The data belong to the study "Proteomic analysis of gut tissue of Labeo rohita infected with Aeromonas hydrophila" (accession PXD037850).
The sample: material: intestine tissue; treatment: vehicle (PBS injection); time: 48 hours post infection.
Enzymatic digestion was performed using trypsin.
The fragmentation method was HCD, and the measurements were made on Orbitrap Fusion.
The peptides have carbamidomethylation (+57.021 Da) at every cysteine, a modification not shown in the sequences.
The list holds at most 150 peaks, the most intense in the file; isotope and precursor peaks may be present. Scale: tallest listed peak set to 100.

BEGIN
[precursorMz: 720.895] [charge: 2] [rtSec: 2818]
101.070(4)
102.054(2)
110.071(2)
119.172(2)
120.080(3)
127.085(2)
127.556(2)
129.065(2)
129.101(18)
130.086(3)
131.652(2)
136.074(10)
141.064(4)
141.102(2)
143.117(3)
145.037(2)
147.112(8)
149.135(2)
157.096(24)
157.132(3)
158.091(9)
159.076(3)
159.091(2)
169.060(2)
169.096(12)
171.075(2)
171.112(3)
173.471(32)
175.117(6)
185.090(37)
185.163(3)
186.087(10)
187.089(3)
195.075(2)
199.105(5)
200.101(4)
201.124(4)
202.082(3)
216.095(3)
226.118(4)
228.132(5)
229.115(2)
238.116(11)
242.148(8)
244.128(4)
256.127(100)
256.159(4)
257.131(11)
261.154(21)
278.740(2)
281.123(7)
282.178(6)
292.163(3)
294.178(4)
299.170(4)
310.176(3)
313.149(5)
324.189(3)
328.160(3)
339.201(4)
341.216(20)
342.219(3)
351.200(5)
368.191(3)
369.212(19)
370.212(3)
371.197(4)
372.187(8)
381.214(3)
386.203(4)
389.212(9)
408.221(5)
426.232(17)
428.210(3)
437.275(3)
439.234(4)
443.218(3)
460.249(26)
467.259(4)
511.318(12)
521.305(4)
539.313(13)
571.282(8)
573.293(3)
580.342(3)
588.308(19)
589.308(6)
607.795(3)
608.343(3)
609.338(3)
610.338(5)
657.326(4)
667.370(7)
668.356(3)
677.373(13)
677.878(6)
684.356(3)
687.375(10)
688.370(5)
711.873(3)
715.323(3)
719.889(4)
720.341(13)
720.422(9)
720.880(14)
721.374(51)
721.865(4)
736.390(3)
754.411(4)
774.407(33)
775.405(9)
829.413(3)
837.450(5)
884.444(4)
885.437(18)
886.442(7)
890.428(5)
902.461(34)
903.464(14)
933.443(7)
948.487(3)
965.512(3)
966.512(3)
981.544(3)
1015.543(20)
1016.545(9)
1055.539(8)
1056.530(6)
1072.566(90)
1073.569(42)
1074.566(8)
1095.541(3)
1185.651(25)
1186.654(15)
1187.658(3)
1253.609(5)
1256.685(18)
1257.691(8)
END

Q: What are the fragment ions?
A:
147.112 y_1 +K
261.154 y_2 +N
389.212 y_3 +Q
460.249 y_4 +A
588.308 y_5 +Q
687.375 y_6 +V
774.407 y_7 +S
902.461 y_8 +Q
1015.543 y_9 +L
1072.566 y_10 +G
1185.651 y_11 +L
1256.685 y_12 +A
677.373 y_13^2+ +P
185.090 b_2 +SP
256.127 b_3 +A
369.212 b_4 +L
426.232 b_5 +G
539.313 b_6 +L
667.370 b_7 +Q
754.411 b_8 +S
129.101 y_1-18
130.086 y_1-17
244.128 y_2-17
372.187 y_3-17
443.218 y_4-17
571.282 y_5-17
884.444 y_8-18
885.437 y_8-17
1055.539 y_10-17
238.116 b_3-18
351.200 b_4-18
408.221 b_5-18
521.305 b_6-18
736.390 b_8-18
157.096 a_2
228.132 a_3
341.216 a_4
511.318 a_6
141.102 int PA-28
143.117 int LG-28
169.096 int PA
171.112 int LG
200.101 int QA
216.095 int QS
242.148 int LQ
282.178 int PAL
299.170 int GLQ
328.160 int QAQ
339.201 int PALG
386.203 int GLQS
580.342 int PALGLQ
101.070 immonium Q
257.131 b_3 13C
342.219 a_4 13C
370.212 b_4 13C
589.308 y_5 13C
677.878 y_13^2+ 13C
775.405 y_7 13C
886.442 y_8-17 13C
903.464 y_8 13C
1016.545 y_9 13C
1073.569 y_10 13C
1074.566 y_10 13C2
1186.654 y_11 13C
1187.658 y_11 13C2
1257.691 y_12 13C

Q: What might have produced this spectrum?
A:
#1 SPALGLQSVQAQNK (high, 99%)

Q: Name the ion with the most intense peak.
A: The peak at m/z 256.127 is the ion b_3, which here means the first 3 residues (SPA), charge 1+.

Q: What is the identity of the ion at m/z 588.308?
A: The peak at m/z 588.308 is the ion y_5, which here means the last 5 residues (QAQNK), charge 1+.

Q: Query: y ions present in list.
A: y1, y2, y3, y4, y5, y6, y7, y8, y9, y10, y11, y12 and y13.